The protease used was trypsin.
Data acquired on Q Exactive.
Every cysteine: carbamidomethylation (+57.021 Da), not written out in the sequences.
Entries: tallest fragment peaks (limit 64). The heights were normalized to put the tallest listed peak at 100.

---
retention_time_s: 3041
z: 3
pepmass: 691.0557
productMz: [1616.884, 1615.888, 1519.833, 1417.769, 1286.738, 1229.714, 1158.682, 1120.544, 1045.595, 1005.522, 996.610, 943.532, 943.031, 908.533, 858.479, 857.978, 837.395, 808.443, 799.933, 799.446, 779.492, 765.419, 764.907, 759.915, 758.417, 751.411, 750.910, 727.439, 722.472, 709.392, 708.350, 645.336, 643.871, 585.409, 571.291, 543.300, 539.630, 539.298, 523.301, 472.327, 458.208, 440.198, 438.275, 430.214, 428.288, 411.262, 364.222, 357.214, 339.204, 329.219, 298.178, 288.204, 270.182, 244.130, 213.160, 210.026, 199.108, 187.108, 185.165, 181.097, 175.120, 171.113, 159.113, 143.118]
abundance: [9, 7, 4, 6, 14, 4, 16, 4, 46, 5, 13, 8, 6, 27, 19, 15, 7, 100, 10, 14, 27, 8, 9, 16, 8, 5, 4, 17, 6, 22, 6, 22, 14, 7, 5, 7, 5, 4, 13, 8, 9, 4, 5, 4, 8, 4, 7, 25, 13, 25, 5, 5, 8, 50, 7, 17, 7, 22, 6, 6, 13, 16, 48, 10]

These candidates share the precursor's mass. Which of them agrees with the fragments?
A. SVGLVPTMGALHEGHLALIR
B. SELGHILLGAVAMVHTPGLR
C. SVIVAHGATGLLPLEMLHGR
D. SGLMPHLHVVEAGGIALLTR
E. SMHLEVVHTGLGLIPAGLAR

A, i.e. SVGLVPTMGALHEGHLALIR.

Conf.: 0.99
Peak labels: [(143.118, "int. GL-CO"), (159.113, "a2"), (171.113, "int. GL"), (175.120, "y1"), (181.097, "int. PT-H2O"), (185.165, "int. LV-CO"), (187.108, "b2"), (199.108, "int. PT"), (213.160, "int. LV"), (244.130, "b3"), (270.182, "int. VGL"), (288.204, "y2"), (298.178, "int. VPT"), (329.219, "a4"), (339.204, "b4-H2O"), (357.214, "b4"), (411.262, "int. LVPT"), (438.275, "b5-H2O"), (458.208, "int. PTMGA"), (472.327, "y4"), (523.301, "y9^2"), (571.291, "int. PTMGAL"), (585.409, "y5"), (643.871, "y12^2"), (709.392, "y13^2"), (722.472, "y6"), (750.910, "y14-H2O^2"), (751.411, "y14-NH3^2"), (759.915, "y14^2"), (779.492, "y7"), (799.933, "y15-NH3^2"), (808.443, "y15^2"), (857.978, "y16^2"), (858.479, "y16^2+i"), (908.533, "y8"), (943.031, "y18^2"), (943.532, "y18^2+i"), (1045.595, "y9"), (1158.682, "y10"), (1229.714, "y11"), (1286.738, "y12"), (1417.769, "y13"), (1615.888, "y15"), (1616.884, "y15+i")]